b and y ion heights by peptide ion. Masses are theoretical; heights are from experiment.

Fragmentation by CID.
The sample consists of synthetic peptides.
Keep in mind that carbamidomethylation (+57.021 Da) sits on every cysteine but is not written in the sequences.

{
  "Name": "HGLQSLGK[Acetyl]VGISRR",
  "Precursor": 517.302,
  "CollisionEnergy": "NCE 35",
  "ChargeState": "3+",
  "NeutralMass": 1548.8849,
  "ms2": {"175.119": [2, "y1"], "195.088": [9, "b2"], "294.682": [1, "y5++"], "308.172": [4, "b3"], "331.220": [4, "y2"], "344.217": [1, "y6++"], "418.252": [2, "y3"], "429.269": [2, "y7++"], "432.240": [3, "b8++"], "436.230": [4, "b4"], "457.780": [4, "y8++"], "531.336": [1, "y4"], "557.838": [13, "y10++"], "588.358": [5, "y5"], "621.867": [27, "y11++"], "636.346": [2, "b6"], "678.410": [35, "y12++"], "687.426": [6, "y6"], "688.394": [9, "b13++"], "693.368": [2, "b7"], "706.920": [100, "y13++"], "863.473": [4, "b8"]}
}

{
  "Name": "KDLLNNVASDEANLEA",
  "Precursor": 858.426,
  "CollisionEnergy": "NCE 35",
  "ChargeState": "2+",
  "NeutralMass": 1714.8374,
  "ms2": {"332.182": [3, "y3"], "357.213": [3, "b3"], "446.225": [3, "y4"], "470.297": [5, "b4"], "517.262": [3, "y5"], "535.777": [1, "b10++"], "584.340": [4, "b5"], "600.299": [2, "b11++"], "635.817": [3, "b12++"], "646.304": [4, "y6"], "692.839": [5, "b13++"], "698.383": [9, "b6"], "749.381": [42, "b14++"], "761.331": [4, "y7"], "797.452": [36, "b7"], "813.902": [100, "b15++"], "848.363": [5, "y8"], "868.489": [9, "b8"], "919.400": [16, "y9"], "955.521": [4, "b9"], "1018.469": [3, "y10"], "1070.548": [6, "b10"], "1132.512": [3, "y11"], "1199.590": [6, "b11"], "1246.555": [4, "y12"], "1270.627": [6, "b12"], "1359.639": [2, "y13"], "1384.670": [8, "b13"], "1497.754": [7, "b14"]}
}

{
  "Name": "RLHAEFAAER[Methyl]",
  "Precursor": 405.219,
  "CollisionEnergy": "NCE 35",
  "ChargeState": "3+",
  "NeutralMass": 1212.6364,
  "ms2": {"189.135": [6, "y1"], "195.111": [3, "y3++"], "204.129": [13, "b3++"], "230.629": [3, "y4++"], "239.648": [18, "b4++"], "270.192": [4, "b2"], "304.164": [100, "y5++"], "318.177": [11, "y2"], "368.685": [4, "y6++"], "377.703": [67, "b6++"], "389.214": [58, "y3"], "407.251": [3, "b3"], "413.222": [19, "b7++"], "448.741": [6, "b8++"], "460.251": [52, "y4"], "472.733": [3, "y8++"], "478.288": [12, "b4"], "513.262": [4, "b9++"], "607.331": [81, "b5"], "736.362": [9, "y6"], "754.399": [3, "b6"], "807.400": [2, "y7"]}
}

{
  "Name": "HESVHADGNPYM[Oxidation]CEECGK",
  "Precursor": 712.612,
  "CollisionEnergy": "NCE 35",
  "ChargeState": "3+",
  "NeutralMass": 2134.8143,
  "ms2": {"204.134": [1, "y2"], "267.109": [7, "b2"], "295.638": [7, "b5++"], "331.156": [4, "b6++"], "364.165": [7, "y3"], "388.670": [15, "b7++"], "391.644": [1, "y6++"], "417.180": [7, "b8++"], "453.209": [4, "b4"], "465.162": [17, "y7++"], "474.202": [41, "b9++"], "493.208": [6, "y4"], "522.728": [12, "b10++"], "546.693": [1, "y8++"], "590.268": [30, "b5"], "595.220": [100, "y9++"], "604.260": [20, "b11++"], "622.250": [5, "y5"], "652.241": [4, "y10++"], "661.305": [6, "b6"], "677.778": [25, "b12++"], "680.752": [11, "y11++"], "757.793": [2, "b13++"], "773.784": [9, "y13++"], "776.332": [10, "b7"], "782.281": [15, "y6"], "822.314": [3, "b14++"], "833.354": [3, "b8"], "842.313": [3, "y14++"], "886.836": [8, "b15++"], "891.848": [2, "y15++"], "929.316": [35, "y7"], "935.364": [15, "y16++"], "947.397": [41, "b9"], "966.851": [10, "b16++"], "999.885": [10, "y17++"], "1092.380": [8, "y8"], "1189.432": [23, "y9"], "1207.513": [3, "b11"], "1303.475": [3, "y10"], "1360.497": [5, "y11"], "1475.524": [2, "y12"], "1546.561": [2, "y13"]}
}